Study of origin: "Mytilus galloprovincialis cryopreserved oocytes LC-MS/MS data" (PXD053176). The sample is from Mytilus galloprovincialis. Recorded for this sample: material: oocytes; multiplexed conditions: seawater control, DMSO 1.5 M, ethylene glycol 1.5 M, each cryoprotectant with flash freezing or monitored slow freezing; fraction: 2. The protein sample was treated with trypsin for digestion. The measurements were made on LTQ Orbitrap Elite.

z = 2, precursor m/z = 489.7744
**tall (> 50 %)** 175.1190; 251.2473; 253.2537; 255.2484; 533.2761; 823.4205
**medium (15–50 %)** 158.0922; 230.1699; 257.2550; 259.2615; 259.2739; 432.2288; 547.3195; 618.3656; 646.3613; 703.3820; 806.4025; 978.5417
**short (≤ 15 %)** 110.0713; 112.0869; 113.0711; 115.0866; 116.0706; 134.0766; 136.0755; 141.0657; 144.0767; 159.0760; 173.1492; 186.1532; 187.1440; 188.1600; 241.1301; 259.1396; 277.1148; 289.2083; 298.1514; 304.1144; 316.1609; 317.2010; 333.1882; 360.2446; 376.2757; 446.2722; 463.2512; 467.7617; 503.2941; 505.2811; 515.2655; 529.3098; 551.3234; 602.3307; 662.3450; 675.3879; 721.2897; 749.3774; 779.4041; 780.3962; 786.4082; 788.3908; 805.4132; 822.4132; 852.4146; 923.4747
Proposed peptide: unknown